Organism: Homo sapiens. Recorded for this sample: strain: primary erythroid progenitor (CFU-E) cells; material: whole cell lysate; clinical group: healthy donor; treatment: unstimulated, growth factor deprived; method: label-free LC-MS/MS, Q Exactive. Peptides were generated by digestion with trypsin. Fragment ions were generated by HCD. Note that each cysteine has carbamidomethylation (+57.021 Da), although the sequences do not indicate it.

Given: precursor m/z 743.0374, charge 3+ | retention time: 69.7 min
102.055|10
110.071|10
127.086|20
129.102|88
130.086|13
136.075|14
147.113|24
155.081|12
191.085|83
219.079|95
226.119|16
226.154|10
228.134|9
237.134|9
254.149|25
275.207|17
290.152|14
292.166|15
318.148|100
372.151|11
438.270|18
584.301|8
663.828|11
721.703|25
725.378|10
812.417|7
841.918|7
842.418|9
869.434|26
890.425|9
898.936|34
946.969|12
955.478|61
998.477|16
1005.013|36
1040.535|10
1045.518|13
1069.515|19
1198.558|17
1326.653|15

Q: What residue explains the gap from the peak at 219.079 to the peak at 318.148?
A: Gap of 99.069 observed, consistent with residue mass 99.068 for valine (V).

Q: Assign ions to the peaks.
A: 147.11 (y1) | 275.21 (y2) | 438.27 (y3) | 725.38 (y6) | 812.42 (y7) | 869.43 (y8) | 998.48 (y9) | 1069.52 (y10) | 1198.56 (y11) | 1326.65 (y12) | 663.83 (y12²⁺) | 841.92 (y15²⁺) | 898.94 (y16²⁺) | 955.48 (y17²⁺) | 1005.01 (y18²⁺) | 1040.54 (y19²⁺) | 219.08 (b2) | 318.15 (b3) | 129.10 (y1-H2O) | 130.09 (y1-NH3) | 890.43 (y16-NH3²⁺) | 946.97 (y17-NH3²⁺) | 155.08 (b2-CH4SO) | 254.15 (b3-CH4SO) | 191.09 (a2) | 290.15 (a3) | 721.70 (prec-CH4SO³⁺) | 228.13 (internal-LN) | 292.17 (internal-YK) | 372.15 (internal-NEQ) | 102.06 (immonium E) | 136.08 (immonium Y) | 842.42 (y15²⁺ M+1)

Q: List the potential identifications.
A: {"M(ox)AVLNEQVKEAEGSSAEYKK": "99%"}

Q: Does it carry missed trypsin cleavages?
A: Missed cleavages: 2; C-terminal to K9 and K19.